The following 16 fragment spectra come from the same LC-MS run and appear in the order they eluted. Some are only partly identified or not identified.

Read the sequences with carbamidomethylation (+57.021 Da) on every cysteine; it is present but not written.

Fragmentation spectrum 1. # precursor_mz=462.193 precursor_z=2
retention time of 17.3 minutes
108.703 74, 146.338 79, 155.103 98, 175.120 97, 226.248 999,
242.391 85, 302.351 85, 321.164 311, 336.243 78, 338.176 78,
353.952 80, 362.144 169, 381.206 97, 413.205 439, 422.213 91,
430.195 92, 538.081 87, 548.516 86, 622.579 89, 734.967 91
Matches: unassigned

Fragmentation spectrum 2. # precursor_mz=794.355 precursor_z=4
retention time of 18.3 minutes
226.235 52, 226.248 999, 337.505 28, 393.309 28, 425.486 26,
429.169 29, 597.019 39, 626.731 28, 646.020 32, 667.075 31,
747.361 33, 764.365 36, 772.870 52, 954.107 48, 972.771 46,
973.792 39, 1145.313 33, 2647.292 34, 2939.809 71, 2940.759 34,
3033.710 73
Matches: none found

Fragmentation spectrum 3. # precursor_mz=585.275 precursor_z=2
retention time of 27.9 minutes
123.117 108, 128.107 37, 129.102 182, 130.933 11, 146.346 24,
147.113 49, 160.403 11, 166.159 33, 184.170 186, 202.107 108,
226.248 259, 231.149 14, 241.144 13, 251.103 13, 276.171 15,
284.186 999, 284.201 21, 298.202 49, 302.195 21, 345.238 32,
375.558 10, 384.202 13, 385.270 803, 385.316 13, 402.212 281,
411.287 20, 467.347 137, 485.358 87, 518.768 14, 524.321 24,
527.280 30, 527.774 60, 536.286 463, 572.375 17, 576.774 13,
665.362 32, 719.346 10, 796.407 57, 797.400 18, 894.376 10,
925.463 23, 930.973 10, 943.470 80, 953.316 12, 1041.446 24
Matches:
* KFMSSFS(+79.97)KK, 0.40
* KFMS(+79.97)SFSKK, 0.25
* KFMSS(+79.97)FSKK, 0.25
* something else, 0.10
Peak annotations, taking the likeliest candidate: 129.102: y1-H2O, 147.113: y1, 276.171: b2, 536.286: parent-H3PO4++, 665.362: y6-H3PO4, 796.407: y7-H3PO4, 894.376: y7, 925.463: b8-H3PO4, 943.470: y8-H3PO4, 1041.446: y8

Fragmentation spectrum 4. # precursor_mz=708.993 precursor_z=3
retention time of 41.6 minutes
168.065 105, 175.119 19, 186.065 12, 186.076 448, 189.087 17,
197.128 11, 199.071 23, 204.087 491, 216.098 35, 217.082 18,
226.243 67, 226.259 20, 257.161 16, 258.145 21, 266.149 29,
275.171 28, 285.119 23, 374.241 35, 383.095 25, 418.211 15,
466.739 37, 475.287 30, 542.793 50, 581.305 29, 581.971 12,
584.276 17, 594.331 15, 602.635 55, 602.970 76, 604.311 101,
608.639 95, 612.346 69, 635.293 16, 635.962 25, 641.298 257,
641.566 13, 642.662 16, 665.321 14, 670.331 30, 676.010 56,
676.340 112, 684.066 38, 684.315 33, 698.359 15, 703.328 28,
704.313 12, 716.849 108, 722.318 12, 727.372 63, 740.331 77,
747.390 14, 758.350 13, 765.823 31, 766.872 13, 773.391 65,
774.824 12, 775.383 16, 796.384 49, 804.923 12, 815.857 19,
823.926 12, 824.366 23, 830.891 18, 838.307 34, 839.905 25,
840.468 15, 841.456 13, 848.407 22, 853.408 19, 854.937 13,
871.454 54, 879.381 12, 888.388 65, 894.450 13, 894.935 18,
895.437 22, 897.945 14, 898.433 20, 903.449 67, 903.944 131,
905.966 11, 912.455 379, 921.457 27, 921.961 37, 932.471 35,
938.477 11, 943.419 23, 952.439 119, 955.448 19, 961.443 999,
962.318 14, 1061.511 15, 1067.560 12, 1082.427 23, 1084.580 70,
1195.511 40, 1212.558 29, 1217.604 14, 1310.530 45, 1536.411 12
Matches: no peptide assigned

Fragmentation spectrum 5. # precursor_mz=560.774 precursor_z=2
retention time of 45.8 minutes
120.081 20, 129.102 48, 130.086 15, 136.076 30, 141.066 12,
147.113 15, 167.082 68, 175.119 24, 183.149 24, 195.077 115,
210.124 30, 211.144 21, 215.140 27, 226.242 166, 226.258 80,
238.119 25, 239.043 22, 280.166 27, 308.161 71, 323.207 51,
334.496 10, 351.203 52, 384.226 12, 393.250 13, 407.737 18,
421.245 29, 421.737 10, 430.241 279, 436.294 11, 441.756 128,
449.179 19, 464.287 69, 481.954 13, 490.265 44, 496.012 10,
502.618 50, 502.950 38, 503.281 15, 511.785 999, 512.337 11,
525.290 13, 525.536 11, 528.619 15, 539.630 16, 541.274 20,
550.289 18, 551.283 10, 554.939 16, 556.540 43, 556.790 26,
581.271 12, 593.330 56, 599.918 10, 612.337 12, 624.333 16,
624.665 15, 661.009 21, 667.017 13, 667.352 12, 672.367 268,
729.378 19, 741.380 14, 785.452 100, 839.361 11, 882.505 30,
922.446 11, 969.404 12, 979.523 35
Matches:
* AS(+79.97)PLLEPASR, 0.95
Intensity explained: 60%
Residues whose order the peaks leave open: A1-S2, L5-E6, P7-S9
Peak annotations: 141.066: b2-H3PO4, 175.119: y1, 183.149: internal PL-CO, 211.144: internal PL, 238.119: b3-H3PO4, 239.043: b2, 351.203: b4-H3PO4, 384.226: y7-H2O++, 430.241: y4, 441.756: y8++, 449.179: b4, 464.287: b5-H3PO4, 511.785: parent-H3PO4++, 541.274: y5-H2O, 593.330: b6-H3PO4, 672.367: y6, 785.452: y7, 882.505: y8

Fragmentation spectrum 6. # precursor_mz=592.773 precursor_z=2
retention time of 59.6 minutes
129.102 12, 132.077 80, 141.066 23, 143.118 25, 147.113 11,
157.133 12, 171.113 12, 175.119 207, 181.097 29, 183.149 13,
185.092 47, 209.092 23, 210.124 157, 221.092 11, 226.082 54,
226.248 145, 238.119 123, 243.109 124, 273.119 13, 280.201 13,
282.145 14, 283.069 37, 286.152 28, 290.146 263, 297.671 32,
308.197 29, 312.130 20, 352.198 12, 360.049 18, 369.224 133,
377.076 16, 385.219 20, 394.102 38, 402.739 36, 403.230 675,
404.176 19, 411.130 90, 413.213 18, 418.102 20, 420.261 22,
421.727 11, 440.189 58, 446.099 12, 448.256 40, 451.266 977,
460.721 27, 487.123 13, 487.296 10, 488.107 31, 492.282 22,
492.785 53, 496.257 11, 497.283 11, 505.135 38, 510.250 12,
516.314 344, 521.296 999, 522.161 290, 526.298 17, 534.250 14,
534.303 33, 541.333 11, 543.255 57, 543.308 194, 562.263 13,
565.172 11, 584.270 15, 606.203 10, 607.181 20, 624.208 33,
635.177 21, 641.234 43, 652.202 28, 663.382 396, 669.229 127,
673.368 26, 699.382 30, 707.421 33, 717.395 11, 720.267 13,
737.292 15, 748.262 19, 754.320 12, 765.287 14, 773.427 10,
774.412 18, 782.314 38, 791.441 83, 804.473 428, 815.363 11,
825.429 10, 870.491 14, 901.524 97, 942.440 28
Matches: none found

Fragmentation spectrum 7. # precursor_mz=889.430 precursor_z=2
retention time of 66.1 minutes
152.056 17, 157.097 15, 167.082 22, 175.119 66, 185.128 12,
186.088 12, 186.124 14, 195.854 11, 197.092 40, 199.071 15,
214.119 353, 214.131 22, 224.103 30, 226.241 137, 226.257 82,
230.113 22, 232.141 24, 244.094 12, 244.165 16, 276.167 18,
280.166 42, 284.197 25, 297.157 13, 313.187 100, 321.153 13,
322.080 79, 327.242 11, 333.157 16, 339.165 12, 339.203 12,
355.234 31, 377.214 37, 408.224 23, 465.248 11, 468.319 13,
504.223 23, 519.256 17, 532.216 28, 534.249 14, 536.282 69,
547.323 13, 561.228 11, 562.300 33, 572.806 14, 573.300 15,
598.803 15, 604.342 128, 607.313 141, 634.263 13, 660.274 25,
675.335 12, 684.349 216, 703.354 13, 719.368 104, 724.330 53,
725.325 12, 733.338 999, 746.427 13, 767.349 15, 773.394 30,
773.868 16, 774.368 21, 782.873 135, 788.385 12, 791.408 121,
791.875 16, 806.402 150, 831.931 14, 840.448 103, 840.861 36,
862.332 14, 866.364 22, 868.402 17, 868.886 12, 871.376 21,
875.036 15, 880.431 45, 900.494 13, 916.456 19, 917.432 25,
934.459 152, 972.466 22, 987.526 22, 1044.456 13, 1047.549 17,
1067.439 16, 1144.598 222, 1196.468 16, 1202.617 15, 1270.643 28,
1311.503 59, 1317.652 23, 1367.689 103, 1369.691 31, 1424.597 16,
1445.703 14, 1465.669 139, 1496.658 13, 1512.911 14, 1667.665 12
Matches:
* NAFENGSASNNVDLIGR, 0.55
* something else, 0.45
Peak annotations: 175.119: y1, 186.088: b2, 214.131: y2-H2O, 232.141: y2, 333.157: b3, 573.300: y11++, 880.431: parent-H2O++, 900.494: y8, 987.526: y9, 1202.617: y12, 1445.703: y14

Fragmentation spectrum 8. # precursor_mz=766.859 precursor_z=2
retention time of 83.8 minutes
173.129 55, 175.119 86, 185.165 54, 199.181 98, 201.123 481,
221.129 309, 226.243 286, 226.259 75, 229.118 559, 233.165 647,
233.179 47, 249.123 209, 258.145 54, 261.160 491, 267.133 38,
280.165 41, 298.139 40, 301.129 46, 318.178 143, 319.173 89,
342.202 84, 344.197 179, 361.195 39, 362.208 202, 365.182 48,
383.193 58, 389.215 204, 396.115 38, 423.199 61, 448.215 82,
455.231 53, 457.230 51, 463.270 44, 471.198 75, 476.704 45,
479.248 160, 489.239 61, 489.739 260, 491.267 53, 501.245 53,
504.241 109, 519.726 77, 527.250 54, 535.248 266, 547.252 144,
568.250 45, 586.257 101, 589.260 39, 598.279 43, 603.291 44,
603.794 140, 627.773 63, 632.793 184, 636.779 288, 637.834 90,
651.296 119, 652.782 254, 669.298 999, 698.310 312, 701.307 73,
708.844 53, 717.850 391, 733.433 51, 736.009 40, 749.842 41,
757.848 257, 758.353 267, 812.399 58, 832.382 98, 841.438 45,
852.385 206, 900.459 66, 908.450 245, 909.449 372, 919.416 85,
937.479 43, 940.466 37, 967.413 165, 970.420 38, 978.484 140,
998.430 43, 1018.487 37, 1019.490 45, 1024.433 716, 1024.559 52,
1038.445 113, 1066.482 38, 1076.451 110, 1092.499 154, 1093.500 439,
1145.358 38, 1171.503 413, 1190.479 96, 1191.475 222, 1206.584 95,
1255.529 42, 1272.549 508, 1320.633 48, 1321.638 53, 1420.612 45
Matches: none found

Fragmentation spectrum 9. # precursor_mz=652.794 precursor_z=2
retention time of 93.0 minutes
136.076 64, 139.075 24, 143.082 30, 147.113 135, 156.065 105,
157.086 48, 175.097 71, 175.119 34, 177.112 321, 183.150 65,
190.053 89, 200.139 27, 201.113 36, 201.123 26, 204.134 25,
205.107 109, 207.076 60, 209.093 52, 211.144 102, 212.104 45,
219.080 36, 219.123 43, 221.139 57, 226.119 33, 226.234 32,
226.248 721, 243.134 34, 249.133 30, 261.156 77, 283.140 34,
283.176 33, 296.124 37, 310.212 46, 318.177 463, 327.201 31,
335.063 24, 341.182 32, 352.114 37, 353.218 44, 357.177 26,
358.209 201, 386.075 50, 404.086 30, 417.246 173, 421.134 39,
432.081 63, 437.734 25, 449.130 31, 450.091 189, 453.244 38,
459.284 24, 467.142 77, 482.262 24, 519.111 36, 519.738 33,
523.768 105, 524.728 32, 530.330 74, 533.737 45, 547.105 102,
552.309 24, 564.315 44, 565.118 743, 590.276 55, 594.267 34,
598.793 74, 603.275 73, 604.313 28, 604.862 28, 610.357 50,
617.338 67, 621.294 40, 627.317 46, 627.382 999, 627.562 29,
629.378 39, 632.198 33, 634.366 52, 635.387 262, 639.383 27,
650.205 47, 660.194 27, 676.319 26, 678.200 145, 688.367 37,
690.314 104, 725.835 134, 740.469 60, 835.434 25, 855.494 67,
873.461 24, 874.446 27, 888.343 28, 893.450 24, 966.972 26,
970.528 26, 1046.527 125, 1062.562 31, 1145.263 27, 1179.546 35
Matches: unidentified

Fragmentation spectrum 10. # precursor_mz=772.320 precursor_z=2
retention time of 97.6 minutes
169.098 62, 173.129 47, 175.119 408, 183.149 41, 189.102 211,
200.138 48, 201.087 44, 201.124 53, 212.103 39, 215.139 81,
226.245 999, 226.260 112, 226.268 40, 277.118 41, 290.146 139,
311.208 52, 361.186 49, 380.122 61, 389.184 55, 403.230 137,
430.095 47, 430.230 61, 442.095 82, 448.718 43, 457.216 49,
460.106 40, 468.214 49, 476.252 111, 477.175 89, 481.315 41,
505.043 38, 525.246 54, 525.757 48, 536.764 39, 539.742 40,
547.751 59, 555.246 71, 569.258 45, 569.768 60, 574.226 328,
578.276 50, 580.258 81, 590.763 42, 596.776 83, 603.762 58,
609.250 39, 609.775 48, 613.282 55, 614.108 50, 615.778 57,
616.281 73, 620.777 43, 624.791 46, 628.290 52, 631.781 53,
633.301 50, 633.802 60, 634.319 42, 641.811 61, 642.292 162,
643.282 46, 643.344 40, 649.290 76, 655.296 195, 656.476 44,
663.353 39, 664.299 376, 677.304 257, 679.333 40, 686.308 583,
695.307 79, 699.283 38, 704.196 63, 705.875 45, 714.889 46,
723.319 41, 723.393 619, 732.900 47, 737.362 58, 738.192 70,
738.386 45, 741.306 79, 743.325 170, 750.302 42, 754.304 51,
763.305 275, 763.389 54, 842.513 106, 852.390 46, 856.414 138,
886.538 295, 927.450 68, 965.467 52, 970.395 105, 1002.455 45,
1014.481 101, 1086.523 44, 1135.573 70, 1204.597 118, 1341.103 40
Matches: no confident match

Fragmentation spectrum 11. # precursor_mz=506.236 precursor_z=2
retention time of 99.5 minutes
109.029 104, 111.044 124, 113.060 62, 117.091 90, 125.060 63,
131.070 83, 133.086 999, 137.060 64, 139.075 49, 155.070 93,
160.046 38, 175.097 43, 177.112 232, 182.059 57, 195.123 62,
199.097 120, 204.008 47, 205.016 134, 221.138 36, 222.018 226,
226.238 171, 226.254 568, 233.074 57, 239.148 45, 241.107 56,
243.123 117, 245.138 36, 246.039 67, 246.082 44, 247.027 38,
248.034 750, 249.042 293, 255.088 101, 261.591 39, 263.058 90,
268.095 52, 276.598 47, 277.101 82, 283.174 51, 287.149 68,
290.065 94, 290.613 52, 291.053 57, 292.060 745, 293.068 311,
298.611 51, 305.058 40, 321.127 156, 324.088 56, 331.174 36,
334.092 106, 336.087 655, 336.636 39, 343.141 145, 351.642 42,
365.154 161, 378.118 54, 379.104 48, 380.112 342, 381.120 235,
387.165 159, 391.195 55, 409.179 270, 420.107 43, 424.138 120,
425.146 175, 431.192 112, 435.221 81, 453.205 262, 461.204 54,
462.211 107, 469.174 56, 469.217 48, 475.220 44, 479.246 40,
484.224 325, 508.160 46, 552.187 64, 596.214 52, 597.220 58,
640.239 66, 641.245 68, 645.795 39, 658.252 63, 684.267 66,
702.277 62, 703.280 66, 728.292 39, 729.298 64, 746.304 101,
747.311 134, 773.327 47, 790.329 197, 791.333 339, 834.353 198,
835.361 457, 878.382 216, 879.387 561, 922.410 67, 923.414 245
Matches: no confident match

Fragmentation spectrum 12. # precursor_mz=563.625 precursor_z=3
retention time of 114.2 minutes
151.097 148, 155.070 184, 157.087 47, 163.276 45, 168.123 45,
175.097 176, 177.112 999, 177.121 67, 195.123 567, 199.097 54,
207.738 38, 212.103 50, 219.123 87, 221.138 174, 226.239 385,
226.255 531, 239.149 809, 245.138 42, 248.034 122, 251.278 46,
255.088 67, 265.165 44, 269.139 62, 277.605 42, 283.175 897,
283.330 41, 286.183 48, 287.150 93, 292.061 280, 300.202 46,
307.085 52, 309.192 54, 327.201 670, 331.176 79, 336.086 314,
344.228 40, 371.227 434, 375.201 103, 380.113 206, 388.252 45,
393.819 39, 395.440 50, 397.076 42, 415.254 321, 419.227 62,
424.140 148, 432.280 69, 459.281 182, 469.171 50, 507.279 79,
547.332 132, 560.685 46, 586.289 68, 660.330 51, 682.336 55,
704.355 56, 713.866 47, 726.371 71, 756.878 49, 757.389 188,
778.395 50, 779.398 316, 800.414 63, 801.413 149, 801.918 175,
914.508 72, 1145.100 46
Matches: unknown

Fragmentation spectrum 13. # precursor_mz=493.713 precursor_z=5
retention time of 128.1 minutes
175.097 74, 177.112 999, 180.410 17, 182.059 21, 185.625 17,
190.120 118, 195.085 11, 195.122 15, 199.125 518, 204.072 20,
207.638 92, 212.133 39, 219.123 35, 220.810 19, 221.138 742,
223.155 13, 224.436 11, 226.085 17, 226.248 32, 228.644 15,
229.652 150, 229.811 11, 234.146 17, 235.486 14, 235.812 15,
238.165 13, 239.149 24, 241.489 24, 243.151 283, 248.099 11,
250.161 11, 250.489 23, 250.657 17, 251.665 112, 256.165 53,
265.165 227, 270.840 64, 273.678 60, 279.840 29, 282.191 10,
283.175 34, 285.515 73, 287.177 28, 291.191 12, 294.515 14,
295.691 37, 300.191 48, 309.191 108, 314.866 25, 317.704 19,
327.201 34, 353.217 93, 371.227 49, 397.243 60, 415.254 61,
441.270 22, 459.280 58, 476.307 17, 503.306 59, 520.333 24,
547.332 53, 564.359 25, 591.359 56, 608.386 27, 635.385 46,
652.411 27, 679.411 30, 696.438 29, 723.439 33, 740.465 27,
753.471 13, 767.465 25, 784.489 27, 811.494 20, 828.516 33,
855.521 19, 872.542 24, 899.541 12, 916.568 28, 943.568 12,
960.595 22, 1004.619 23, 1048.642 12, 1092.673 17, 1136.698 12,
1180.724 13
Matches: not identified

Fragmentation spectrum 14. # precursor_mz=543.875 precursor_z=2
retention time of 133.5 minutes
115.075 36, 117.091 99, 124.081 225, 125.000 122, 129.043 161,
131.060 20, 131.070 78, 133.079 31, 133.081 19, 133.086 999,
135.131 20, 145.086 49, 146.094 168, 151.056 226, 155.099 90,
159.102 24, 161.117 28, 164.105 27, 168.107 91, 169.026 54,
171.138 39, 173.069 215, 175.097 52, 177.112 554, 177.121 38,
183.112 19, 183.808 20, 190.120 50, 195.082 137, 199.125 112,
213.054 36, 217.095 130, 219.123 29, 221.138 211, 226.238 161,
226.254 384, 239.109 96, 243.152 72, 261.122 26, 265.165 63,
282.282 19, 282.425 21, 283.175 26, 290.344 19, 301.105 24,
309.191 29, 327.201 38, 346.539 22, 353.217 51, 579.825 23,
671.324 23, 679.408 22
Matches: no peptide assigned

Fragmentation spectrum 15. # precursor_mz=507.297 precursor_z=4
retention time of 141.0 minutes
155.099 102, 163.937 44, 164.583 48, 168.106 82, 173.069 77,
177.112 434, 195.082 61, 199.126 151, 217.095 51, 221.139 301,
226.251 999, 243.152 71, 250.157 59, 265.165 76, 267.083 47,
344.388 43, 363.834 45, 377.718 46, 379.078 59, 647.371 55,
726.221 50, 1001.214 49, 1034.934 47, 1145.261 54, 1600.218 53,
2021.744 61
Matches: none found

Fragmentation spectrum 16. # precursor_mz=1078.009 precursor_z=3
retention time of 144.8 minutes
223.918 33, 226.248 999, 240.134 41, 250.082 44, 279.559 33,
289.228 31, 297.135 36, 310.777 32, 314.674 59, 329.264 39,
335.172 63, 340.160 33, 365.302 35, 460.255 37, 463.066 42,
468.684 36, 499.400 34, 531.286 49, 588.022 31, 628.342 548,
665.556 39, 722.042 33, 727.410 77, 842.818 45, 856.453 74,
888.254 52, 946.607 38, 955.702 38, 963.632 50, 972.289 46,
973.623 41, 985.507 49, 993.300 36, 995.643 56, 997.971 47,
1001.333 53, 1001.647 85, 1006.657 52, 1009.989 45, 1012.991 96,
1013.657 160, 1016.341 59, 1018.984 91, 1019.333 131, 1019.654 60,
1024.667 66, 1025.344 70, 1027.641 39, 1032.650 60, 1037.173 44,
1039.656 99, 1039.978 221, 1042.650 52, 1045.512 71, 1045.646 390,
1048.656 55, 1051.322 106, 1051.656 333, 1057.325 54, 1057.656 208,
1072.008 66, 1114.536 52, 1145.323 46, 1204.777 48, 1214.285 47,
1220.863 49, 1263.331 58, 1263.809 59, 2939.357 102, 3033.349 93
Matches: unassigned

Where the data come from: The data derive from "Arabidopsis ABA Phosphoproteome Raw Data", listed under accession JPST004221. The specimen is from Arabidopsis thaliana. Proteins were subjected to digestion with trypsin. Fragment spectra were generated by HCD and measured on Q Exactive.